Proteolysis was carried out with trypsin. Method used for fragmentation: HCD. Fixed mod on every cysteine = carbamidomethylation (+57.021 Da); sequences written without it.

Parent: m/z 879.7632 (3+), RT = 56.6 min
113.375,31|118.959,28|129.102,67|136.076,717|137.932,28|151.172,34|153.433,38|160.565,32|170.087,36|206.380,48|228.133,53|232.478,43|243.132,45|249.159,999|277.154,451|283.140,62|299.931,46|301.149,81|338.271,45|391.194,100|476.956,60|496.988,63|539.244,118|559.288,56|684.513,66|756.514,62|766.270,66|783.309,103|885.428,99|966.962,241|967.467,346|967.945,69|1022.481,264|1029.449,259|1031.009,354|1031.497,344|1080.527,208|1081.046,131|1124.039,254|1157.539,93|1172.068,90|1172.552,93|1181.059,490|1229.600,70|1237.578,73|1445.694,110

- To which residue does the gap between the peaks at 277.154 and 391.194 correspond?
  The residue matching the gap of 114.040 is asparagine (N), residue mass 114.043.

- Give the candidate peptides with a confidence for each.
  YLNSVQYIEELQKFVEDDNYK (confidence 99%)

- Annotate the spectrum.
  * 249.159 = a2
* 136.076 = imm Y
* 1181.059 = y19++
* 277.154 = b2
* 967.467 = y15++ isotope
* 1022.481 = y16-NH3++
* 1029.449 = y8
* 1124.039 = y18++
* 966.962 = y15++
* 1080.527 = y17++
* 539.244 = y4
* 783.309 = y6
* 391.194 = b3
* 885.428 = y14++
* 1157.539 = y9
* 1172.552 = y19-NH3++
* 1172.068 = y19-H2O++
* 301.149 = internal NSV
* 1237.578 = b20-NH3++
* 129.102 = y1-H2O
* 283.140 = internal NSV-H2O
* 559.288 = b5-H2O
* 228.133 = internal LN
* 243.132 = internal IE

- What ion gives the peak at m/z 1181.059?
  That's y19++ at m/z 1181.059, in other words the last 19 residues (NSVQYIEELQKFVEDDNYK), charge 2+.

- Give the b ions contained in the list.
  b2 and b3.